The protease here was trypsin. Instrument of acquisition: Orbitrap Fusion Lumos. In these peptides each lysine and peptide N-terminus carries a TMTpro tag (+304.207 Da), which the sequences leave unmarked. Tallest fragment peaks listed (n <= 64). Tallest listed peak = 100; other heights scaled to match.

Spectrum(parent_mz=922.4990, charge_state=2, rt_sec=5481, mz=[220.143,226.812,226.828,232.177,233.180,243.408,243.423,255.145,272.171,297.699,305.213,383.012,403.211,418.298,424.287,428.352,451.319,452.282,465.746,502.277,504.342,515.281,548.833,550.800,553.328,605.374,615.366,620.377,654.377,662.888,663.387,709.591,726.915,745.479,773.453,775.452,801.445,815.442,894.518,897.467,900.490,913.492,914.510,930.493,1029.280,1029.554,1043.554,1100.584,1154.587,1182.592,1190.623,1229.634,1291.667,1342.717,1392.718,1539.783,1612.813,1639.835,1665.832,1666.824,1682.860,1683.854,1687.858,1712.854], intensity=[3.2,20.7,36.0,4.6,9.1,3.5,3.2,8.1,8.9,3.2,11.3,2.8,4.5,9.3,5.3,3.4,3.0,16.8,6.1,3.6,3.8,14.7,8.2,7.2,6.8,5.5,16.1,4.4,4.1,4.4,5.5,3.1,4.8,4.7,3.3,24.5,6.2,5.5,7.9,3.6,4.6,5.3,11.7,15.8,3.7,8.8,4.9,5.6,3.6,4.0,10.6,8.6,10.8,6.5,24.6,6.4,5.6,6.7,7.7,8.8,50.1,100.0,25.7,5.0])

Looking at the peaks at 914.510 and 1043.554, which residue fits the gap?
Between the peaks lies a gap of 129.044, matching glutamate (E), for which the residue mass is 129.043.

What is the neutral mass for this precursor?
Mass (neutral) 1842.983 Da, computed as (m/z − 1.00728) × 2.

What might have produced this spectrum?
FTTFEVAELVMPR (99%)

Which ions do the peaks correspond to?
y2-NH3	255.145
y2	272.171
cleaved tag	305.213
y3	403.211
a1	424.287
b1	452.282
y4	502.277
b2	553.328
y5	615.366
b3	654.377
a4	773.453
b4	801.445
y7	815.442
prec-H2O²⁺	913.492
y8	914.510
b5	930.493
b6	1029.554
y9	1043.554
b7	1100.584
y10	1190.623
b8	1229.634
y11	1291.667
b9	1342.717
y12	1392.718

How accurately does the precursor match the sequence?
The calculated m/z comes out at 922.5010, for an error of -2.2 ppm.

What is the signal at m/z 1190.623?
m/z 1190.623 is assigned as y10, that is, the last 10 residues (FEVAELVMPR), charge 1+.